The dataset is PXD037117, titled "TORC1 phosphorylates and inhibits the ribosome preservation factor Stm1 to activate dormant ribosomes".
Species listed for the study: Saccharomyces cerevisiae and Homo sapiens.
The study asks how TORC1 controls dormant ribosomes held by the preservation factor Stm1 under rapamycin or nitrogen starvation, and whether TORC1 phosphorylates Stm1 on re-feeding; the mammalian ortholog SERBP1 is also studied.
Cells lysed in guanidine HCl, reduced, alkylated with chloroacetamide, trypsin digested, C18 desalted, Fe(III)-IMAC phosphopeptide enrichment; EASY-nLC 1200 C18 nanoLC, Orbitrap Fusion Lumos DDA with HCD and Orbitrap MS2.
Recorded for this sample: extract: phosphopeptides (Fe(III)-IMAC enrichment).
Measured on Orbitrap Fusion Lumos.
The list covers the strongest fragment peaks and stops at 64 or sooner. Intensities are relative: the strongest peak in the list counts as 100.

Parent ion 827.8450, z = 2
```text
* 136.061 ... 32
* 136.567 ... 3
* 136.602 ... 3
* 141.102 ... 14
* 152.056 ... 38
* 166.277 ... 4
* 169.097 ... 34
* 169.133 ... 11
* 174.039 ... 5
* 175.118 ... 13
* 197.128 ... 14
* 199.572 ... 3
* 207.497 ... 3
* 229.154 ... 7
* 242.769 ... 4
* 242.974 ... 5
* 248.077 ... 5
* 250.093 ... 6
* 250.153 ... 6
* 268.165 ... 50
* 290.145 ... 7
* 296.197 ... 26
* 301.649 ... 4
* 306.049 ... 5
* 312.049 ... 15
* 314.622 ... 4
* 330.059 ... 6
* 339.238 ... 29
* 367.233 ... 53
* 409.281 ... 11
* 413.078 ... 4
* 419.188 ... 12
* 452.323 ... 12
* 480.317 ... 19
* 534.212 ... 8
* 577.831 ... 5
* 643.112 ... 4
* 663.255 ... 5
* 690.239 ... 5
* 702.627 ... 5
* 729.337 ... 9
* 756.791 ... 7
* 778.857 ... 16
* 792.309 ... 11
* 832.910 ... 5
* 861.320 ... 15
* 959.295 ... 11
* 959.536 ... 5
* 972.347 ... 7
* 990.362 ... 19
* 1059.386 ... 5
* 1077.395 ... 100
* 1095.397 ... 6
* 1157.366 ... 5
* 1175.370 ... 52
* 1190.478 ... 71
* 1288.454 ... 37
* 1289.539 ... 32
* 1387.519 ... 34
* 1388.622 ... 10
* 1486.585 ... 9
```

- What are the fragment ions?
  175.12 -> y1, 290.15 -> y2, 419.19 -> y3, 534.21 -> y4, 663.26 -> y5, 959.30 -> y7, 1175.37 -> y9, 1288.45 -> y10, 1387.52 -> y11, 1486.59 -> y12, 169.10 -> b2, 268.17 -> b3, 367.23 -> b4, 480.32 -> b5, 861.32 -> y7-H3PO4, 990.36 -> y8-H3PO4, 1077.40 -> y9-H3PO4, 1157.37 -> y9-H2O, 1190.48 -> y10-H3PO4, 1289.54 -> y11-H3PO4, 1388.62 -> y12-H3PO4, 250.15 -> b3-H2O, 141.10 -> a2, 339.24 -> a4, 452.32 -> a5, 778.86 -> p-H3PO4++, 169.13 -> int(PV-CO), 197.13 -> int(PV), 296.20 -> int(PVV), 409.28 -> int(PVVI)

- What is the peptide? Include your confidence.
  #1 APVVISES[Phospho]EEDEDR [0.99]

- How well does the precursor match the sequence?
  Since the calculated m/z is 827.8458, the error works out to -1.0 ppm.

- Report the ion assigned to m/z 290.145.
  The signal at m/z 290.145 is annotated y2: the last 2 residues (DR), charge 1+.